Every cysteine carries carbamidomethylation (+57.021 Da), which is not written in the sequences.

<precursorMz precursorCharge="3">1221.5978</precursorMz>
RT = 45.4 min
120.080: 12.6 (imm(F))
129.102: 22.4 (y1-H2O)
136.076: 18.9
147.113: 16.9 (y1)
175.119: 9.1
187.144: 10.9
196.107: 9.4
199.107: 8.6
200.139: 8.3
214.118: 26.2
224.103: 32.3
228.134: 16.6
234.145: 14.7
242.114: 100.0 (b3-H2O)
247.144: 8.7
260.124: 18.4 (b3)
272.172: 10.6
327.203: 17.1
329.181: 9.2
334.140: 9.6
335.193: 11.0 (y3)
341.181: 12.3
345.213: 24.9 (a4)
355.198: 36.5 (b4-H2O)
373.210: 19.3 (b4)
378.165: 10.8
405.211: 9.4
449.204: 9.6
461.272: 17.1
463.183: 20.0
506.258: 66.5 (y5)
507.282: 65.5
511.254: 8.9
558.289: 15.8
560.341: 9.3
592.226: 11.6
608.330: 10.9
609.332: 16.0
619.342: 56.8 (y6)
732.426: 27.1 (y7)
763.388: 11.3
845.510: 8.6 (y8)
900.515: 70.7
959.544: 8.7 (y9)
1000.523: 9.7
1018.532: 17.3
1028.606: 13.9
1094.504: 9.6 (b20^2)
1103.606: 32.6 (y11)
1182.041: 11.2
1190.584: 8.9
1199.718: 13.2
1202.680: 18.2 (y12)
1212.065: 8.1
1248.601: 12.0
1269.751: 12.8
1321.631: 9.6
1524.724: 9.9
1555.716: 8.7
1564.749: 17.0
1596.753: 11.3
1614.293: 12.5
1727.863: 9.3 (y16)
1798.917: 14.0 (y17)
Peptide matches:
1. GTTIVGSNNLFM(ox)ESM(ox)HIAHDCIVGSNIIIGNSTK (confidence 90%)
Mods: oxidation on M12 and oxidation on M15
Monoisotopic mass: 3661.7539 Da
Explained intensity: 43%
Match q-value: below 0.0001
Order not shown by the fragments: G1-T3, V5-I17, H19-D20, C21-I22, G24-S25, G30-N31, S32-T33

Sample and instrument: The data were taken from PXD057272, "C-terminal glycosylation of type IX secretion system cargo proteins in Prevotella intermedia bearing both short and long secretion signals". In terms of species, the sample is from Prevotella intermedia ATCC 25611 = DSM 20706. Digestion was done with trypsin. Instrument of acquisition: Orbitrap Fusion Lumos.